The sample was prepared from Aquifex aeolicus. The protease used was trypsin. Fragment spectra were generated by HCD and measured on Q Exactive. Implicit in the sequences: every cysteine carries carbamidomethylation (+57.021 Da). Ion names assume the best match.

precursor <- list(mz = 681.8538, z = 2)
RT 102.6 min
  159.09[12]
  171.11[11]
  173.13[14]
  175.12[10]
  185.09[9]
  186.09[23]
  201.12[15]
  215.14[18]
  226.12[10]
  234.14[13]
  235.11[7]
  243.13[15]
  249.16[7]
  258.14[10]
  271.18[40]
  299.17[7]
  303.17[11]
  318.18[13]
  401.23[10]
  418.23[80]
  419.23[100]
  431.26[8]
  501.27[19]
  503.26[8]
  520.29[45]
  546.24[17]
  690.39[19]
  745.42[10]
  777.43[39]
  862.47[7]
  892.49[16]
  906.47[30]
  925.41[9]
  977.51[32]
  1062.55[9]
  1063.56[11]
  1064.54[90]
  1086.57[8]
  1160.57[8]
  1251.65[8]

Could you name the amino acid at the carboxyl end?
R (arginine).

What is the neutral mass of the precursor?
The neutral mass is 1361.693 Da, from (m/z − 1.00728) × 2.

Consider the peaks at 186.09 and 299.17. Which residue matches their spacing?
The residue matching the gap of 113.08 is leucine or isoleucine (L/I), residue mass 113.08.

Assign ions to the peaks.
1064.54 is y10, 520.29 is y4, 271.18 is a4, 777.43 is y7, 977.51 is y9, 906.47 is y8, 186.09 is b3, 690.39 is y6, 175.12 is y1, 258.14 is int(GIS), 503.26 is y4-NH3, 299.17 is b4

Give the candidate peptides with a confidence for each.
1. GAGISAESGIPTFR | 99%

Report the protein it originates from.
NAD-dependent protein deacylase (cobB, O67919), residues 11 to 24.

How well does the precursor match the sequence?
The m/z should be 681.8542 in theory, so the error is -0.6 ppm.

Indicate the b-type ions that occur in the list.
b3 and b4.

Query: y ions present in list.
y1, y4, y6, y7, y8, y9 and y10.